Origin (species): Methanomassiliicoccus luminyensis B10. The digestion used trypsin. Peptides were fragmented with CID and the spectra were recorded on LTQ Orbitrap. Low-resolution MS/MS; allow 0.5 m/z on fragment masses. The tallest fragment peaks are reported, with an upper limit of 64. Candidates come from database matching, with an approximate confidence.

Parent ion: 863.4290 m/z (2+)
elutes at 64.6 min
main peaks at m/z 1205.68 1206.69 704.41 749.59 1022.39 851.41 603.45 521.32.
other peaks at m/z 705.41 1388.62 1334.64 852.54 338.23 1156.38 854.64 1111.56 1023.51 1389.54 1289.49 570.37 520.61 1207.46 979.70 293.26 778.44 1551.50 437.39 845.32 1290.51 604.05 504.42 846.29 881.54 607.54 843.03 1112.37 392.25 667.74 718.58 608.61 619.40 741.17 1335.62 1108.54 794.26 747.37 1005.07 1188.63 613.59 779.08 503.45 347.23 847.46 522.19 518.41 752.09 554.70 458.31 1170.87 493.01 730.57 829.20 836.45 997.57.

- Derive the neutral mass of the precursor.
  A neutral mass of 1724.843 Da follows from (m/z − 1.00728) × 2.

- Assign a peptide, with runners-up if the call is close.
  {"VEYEPEQFPGLVYR": "very strong, 99%"}

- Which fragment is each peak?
  338.23: y(2), 437.39: y(3), 607.54: y(5), 704.41: y(6), 851.41: y(7), 979.70: y(8), 1108.54: y(9), 1205.68: y(10), 603.45: y(10)^2+, 1334.64: y(11), 749.59: y(12)^2+, 392.25: b(3), 521.32: b(4), 747.37: b(6), 1022.39: b(8), 1289.49: b(11), 1388.62: b(12), 1188.63: y(10)-NH3, 854.64: precursor-H2O^2+, 522.19: b(4) M+1, 705.41: y(6) M+1, 852.54: y(7) M+1, 1023.51: b(8) M+1, 1206.69: y(10) M+1, 1290.51: b(11) M+1, 1335.62: y(11) M+1, 1389.54: b(12) M+1